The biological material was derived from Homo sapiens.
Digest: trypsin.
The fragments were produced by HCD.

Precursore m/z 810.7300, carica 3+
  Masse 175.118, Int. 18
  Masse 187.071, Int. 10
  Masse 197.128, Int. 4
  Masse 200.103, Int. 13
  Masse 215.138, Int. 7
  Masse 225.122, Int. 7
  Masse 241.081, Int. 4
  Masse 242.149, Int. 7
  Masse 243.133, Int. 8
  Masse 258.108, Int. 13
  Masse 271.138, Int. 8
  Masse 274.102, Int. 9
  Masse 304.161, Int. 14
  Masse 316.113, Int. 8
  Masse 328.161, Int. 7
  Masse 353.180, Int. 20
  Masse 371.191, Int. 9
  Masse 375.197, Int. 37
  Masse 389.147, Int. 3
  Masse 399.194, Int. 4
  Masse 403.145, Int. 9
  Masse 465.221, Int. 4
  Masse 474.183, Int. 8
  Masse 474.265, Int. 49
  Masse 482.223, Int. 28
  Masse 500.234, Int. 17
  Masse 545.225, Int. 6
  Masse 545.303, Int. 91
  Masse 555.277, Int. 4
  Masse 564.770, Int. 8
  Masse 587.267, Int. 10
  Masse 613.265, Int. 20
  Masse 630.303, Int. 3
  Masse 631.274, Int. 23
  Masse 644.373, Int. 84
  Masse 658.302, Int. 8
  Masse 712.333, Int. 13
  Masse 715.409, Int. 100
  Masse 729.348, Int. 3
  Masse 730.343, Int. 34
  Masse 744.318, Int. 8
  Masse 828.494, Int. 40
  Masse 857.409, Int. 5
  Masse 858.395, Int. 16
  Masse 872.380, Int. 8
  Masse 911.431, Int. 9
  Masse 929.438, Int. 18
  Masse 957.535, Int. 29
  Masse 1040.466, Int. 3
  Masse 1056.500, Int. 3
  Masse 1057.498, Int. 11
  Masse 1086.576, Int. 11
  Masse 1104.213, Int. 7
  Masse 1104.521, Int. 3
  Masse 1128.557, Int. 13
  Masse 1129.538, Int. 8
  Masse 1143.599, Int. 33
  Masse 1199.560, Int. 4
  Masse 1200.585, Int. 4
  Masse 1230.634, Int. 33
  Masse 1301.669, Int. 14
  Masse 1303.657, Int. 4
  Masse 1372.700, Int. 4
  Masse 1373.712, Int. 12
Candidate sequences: {"ELQEMVQAQAASGEELAVAVAER picked at isotope +1": 0.85}
Matched intensity: 87%
Organism: Homo sapiens
Measured neutral mass: 2429.168 Da (M+1 peak)
Residues the ladder does not order: E1-L2
Fragment assignments: 175.118 y1, 187.071 internal-GE, 200.103 internal-QA, 215.138 a2, 225.122 b2-H2O, 242.149 internal-LQ, 243.133 b2, 258.108 internal-QE, 271.138 internal-AQA, 274.102 internal-SGE, 304.161 y2, 316.113 internal-GEE, 328.161 internal-QAQ, 353.180 b3-H2O, 371.191 b3, 375.197 y3, 389.147 internal-QEM, 403.145 internal-SGEE, 474.265 y4, 482.223 b4-H2O, 500.234 b4, 545.303 y5, 613.265 b5-H2O, 631.274 b5, 644.373 y6, 712.333 b6-H2O, 715.409 y7, 730.343 b6, 828.494 y8, 858.395 b7, 911.431 b8-H2O, 929.438 b8, 957.535 y9, 1040.466 b9-NH3, 1057.498 b9, 1086.576 y10, 1143.599 y11, 1199.560 b11, 1230.634 y12, 1301.669 y13, 1372.700 y14, 1373.712 y14 isotope